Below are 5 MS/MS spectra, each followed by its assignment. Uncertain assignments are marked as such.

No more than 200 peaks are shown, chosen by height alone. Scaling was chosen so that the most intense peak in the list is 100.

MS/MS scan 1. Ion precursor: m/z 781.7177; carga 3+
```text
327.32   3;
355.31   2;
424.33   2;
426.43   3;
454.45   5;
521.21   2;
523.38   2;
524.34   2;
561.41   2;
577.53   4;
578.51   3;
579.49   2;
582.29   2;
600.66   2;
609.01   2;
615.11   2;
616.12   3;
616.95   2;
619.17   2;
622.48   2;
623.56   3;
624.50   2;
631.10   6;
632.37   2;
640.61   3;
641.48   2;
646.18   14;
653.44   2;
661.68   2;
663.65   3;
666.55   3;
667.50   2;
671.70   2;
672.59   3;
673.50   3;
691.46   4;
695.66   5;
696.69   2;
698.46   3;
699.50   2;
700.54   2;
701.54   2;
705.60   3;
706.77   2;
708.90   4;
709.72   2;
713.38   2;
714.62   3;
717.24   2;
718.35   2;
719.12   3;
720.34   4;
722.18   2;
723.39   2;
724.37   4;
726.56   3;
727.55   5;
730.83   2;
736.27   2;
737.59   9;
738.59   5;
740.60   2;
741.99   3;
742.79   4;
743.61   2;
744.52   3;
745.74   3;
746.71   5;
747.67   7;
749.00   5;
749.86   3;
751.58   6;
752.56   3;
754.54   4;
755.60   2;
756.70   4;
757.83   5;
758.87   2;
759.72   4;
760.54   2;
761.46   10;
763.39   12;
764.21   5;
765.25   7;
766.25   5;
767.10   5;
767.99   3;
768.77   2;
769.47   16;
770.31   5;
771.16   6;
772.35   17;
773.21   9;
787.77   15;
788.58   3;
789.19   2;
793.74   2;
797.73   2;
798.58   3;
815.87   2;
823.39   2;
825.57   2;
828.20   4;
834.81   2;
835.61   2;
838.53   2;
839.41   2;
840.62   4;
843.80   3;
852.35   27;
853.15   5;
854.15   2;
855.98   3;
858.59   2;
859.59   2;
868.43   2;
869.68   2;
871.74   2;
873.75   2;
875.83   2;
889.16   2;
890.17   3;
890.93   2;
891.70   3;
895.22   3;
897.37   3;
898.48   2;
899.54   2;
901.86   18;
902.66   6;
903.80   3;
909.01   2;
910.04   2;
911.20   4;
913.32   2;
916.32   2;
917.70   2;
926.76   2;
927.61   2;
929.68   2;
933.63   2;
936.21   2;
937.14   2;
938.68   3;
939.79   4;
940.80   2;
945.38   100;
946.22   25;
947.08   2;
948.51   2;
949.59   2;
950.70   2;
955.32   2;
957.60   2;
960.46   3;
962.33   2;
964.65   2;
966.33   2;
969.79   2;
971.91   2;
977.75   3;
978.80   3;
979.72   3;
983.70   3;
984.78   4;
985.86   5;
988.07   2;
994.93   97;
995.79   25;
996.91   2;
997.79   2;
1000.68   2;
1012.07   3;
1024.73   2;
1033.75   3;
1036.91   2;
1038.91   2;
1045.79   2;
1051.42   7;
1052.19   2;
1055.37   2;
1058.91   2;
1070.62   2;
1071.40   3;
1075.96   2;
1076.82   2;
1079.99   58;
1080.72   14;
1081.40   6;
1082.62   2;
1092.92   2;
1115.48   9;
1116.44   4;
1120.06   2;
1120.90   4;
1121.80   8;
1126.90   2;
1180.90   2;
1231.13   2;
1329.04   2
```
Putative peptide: LAGLVSVEVEDDQ[Deamidated]EGSHSETLK
Match probability: 85%
Mods: deamidation on Q13 | Calculated mass: 2342.1125 Da | Share of listed intensity explained: 37% | Protein's organism: Selaginella moellendorffii
Annotated peaks: 355.31 (b4+), 769.47 (b8+), 770.31 (b8+ 13C), 772.35 (b15++), 787.77 (y14++), 852.35 (y15++), 901.86 (y16++), 945.38 (y17++), 994.93 (y18++), 1079.99 (y20++), 1115.48 (y21++)

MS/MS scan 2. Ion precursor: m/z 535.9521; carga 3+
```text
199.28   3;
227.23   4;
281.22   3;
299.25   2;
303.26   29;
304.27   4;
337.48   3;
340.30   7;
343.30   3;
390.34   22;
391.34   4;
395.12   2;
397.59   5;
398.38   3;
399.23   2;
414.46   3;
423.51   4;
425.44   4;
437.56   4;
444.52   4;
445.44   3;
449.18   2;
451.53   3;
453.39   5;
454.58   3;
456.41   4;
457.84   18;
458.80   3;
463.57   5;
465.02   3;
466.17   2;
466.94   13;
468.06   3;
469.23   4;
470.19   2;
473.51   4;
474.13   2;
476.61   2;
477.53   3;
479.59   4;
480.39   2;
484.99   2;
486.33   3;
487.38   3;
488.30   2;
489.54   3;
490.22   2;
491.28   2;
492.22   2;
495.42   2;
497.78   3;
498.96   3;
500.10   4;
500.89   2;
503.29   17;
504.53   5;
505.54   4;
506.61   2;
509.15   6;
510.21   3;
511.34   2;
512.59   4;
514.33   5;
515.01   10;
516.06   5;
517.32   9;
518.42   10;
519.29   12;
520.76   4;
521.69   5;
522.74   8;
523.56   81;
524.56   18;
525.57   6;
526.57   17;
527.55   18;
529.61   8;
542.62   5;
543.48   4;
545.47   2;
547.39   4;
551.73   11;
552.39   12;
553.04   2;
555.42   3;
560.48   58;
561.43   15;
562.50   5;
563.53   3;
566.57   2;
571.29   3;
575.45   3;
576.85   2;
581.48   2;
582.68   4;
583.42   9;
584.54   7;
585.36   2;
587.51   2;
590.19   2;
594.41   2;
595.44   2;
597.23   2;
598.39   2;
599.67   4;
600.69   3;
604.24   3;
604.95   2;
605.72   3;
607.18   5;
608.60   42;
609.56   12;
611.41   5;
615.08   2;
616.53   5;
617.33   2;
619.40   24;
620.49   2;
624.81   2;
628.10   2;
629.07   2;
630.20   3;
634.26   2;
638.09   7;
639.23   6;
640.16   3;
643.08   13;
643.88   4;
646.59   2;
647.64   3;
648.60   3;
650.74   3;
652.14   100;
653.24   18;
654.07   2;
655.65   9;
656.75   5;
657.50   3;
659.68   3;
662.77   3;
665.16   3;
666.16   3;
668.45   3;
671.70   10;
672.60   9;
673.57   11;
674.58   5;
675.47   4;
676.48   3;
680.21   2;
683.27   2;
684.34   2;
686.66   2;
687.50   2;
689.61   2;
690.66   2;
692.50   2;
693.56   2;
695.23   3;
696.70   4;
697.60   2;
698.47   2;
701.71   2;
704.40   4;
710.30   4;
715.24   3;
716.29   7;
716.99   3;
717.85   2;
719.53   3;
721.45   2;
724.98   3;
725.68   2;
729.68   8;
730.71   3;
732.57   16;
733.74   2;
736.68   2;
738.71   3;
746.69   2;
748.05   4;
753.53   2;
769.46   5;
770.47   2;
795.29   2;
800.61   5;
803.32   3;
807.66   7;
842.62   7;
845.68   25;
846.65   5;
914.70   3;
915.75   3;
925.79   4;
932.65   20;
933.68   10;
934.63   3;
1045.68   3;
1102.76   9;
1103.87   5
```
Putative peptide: TPANGAVGTYLGLSGAR with an M+1 precursor
Match probability: 99%
Mods: none | Calculated mass: 1603.8318 Da | Share of listed intensity explained: 39% | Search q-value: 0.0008
Annotated peaks: 199.28 (b2+), 303.26 (y3+), 390.34 (y4+), 391.34 (y4+ 13C), 457.84 (b10-H2O++), 466.94 (b10++), 503.29 (y5+), 523.56 (b11++), 560.48 (y6+), 561.43 (y6+ 13C), 608.60 (b13++), 643.08 (b14-H2O++), 652.14 (b14++), 671.70 (b15-H2O++), 673.57 (y7+), 674.58 (y7+ 13C), 932.65 (b10+), 933.68 (b10+ 13C), 1045.68 (b11+), 1102.76 (b12+), 1103.87 (b12+ 13C)

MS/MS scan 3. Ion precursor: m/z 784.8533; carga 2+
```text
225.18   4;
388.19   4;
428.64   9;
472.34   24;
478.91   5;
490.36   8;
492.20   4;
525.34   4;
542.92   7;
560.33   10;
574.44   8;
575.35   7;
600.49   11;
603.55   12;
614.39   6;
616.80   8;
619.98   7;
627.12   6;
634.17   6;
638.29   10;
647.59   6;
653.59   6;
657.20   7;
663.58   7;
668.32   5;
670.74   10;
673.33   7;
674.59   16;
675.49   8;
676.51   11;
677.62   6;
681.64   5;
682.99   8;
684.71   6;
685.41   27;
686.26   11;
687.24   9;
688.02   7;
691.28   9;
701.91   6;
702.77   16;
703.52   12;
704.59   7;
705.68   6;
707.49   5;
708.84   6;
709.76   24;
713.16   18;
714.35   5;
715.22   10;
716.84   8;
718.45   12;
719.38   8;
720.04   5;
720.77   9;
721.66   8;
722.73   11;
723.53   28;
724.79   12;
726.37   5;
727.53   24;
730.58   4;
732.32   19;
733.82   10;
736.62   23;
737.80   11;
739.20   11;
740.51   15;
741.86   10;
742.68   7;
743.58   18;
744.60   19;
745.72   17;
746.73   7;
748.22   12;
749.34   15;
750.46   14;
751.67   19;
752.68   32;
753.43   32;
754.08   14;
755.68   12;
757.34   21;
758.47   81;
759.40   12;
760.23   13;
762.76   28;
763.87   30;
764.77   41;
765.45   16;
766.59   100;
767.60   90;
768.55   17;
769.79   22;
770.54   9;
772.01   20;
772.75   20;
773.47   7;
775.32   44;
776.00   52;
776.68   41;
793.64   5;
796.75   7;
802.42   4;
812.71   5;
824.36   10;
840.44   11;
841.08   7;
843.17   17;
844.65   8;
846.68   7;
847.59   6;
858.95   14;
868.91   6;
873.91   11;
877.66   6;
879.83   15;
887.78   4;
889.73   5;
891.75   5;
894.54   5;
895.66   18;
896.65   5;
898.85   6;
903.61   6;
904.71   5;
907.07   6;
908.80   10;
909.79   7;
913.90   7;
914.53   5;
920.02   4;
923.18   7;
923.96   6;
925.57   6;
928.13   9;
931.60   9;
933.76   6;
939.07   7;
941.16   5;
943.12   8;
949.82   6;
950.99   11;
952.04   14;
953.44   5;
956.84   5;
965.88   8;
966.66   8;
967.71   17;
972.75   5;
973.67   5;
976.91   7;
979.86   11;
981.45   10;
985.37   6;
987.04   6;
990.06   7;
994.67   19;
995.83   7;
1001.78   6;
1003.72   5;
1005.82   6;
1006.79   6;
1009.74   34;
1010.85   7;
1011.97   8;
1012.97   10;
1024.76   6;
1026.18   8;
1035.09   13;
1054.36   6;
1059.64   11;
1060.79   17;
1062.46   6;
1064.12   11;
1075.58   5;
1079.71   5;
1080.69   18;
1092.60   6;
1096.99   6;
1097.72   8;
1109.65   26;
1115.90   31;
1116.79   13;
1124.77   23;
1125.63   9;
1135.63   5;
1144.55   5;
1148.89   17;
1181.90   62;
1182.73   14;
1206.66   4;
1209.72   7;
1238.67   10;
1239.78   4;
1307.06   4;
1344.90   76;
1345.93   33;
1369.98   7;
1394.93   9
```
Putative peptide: SHYGDYTAGAELER
Match probability: 99%
Mods: none | Calculated mass: 1567.6903 Da | Share of listed intensity explained: 16% | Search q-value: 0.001
Annotated peaks: 560.33 (b5+), 600.49 (y5-NH3+), 674.59 (y6+), 675.49 (y6+ 13C), 723.53 (b6+), 776.00 (precursor-H2O++), 846.68 (y8+), 895.66 (b8+), 896.65 (b8+ 13C), 1009.74 (y9+), 1010.85 (y9+ 13C), 1124.77 (y10+), 1125.63 (y10+ 13C), 1181.90 (y11+), 1182.73 (y11+ 13C), 1344.90 (y12+), 1345.93 (y12+ 13C)

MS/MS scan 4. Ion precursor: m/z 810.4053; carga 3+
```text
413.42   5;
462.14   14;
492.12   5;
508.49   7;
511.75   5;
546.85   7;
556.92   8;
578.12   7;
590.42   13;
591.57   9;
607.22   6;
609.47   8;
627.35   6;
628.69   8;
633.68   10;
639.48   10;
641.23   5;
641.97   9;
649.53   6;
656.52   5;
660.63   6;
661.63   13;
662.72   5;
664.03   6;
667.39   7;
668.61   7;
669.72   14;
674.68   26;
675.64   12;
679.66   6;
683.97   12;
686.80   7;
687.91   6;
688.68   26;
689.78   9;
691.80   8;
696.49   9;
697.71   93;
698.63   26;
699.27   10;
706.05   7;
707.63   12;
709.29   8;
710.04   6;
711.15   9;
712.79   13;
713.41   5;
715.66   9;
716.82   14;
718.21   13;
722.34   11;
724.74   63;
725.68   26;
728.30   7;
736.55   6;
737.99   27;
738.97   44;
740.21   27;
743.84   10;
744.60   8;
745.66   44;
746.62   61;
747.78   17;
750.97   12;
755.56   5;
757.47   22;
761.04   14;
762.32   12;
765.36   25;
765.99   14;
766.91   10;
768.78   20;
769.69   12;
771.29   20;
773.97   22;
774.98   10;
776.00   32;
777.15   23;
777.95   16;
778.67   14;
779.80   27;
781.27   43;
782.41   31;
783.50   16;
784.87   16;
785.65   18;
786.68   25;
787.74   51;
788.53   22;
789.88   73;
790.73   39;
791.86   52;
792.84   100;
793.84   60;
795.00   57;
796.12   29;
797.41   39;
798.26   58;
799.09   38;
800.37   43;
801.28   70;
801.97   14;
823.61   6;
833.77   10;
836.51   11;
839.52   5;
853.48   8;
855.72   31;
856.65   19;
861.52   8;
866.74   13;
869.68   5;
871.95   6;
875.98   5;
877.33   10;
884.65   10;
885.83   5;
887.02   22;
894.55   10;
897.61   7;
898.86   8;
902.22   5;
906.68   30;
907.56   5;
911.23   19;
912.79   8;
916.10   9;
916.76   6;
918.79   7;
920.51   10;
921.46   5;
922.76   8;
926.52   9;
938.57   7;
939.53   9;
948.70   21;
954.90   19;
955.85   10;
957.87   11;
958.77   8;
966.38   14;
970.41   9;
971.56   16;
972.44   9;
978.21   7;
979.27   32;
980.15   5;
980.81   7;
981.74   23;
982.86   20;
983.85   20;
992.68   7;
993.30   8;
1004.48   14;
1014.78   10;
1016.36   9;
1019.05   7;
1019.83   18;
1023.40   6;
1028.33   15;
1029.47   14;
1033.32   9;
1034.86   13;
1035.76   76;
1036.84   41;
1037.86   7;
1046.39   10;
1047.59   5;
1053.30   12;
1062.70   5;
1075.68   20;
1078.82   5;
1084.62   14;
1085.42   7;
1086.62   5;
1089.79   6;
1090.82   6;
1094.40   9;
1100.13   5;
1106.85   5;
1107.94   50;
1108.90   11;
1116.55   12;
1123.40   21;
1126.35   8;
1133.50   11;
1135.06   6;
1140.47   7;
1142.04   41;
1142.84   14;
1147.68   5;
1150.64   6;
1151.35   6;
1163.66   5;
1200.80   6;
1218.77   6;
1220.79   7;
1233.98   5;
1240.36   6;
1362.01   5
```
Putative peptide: TLGTVHKEDFHQPN[Deamidated]YAGASIDK
Match probability: 40%
Could also be: TLGTVHKEDFHQ[Deamidated]PNYAGASIDK (30%); TLGTVHKEDFHQPNYAGASIDK with an M+1 precursor (20%)
Either deamidation, or the instrument picked a heavier isotope.
Protein's organism: Selaginella moellendorffii
Annotated peaks (first sequence): 462.14 (y4+), 609.47 (b6+), 697.71 (b12++), 724.74 (y13++), 920.51 (b16++), 939.53 (y9+), 979.27 (y17++), 1084.62 (b20++), 1107.94 (y20++), 1142.04 (b21++)

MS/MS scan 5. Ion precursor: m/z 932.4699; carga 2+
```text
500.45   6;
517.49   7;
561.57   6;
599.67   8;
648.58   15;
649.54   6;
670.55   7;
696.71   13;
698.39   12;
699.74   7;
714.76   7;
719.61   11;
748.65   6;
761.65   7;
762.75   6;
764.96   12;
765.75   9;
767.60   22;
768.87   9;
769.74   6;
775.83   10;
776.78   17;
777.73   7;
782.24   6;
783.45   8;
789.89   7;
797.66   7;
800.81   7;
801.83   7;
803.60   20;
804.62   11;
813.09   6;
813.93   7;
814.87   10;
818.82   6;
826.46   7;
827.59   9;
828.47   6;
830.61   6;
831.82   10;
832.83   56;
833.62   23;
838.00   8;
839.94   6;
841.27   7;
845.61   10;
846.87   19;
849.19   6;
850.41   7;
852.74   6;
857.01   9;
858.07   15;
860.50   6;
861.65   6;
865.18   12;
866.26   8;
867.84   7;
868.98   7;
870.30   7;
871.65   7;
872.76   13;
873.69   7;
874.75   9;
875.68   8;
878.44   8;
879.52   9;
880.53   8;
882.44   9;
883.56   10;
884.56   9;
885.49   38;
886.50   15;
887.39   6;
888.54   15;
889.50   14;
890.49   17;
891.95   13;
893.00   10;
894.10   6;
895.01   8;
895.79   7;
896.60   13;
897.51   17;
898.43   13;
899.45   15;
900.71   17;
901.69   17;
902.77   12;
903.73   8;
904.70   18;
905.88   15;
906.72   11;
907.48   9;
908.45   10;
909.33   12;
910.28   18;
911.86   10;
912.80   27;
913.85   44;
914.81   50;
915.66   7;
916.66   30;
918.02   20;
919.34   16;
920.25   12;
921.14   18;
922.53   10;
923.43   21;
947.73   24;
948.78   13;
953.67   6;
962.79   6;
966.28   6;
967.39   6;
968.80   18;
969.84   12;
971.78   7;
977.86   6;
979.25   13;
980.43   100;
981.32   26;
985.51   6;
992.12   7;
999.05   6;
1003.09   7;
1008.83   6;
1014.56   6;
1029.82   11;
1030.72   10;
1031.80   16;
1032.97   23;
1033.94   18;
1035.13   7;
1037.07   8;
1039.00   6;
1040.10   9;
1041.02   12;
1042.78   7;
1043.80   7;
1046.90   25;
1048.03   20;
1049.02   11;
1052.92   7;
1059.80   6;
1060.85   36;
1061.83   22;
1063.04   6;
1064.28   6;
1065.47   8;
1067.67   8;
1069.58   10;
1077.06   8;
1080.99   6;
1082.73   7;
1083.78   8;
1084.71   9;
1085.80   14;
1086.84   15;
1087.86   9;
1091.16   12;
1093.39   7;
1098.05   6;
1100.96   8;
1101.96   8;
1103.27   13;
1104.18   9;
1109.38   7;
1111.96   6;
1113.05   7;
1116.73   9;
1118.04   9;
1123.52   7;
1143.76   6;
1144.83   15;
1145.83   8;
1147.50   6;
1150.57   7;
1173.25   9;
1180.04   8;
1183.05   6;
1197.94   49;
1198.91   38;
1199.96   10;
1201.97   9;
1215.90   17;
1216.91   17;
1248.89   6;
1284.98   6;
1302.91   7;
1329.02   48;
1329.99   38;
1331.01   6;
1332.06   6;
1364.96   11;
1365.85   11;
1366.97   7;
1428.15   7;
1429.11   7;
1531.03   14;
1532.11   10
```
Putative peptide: GNYTVMHLDLASLDSVK with an M+1 precursor
Match probability: 99%
Mods: none | Calculated mass: 1861.9244 Da | Share of listed intensity explained: 22% | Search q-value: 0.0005
Annotated peaks: 517.49 (b5-H2O+), 561.57 (y5+), 648.58 (y6+), 719.61 (y7+), 803.60 (b7+), 804.62 (b7+ 13C), 832.83 (y8+), 916.66 (b8+), 923.43 (precursor-H2O++), 947.73 (y9+), 948.78 (y9+ 13C), 1042.78 (y10-H2O+), 1043.80 (y10-NH3+), 1060.85 (y10+), 1061.83 (y10+ 13C), 1144.83 (b10+), 1145.83 (b10+ 13C), 1197.94 (y11+), 1198.91 (y11+ 13C), 1215.90 (b11+), 1302.91 (b12+), 1329.02 (y12+), 1329.99 (y12+ 13C), 1531.03 (b14+), 1532.11 (b14+ 13C)

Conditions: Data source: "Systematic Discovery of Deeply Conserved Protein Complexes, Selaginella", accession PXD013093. Origin (species): Selaginella moellendorffii. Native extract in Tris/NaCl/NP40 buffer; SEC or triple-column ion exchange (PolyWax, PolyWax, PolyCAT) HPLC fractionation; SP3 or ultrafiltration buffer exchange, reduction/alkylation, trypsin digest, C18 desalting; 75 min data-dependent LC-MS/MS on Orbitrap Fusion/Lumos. Digestion protease: trypsin. Spectra from Orbitrap Fusion Lumos. The fragment scans are low resolution (about ±0.5 m/z).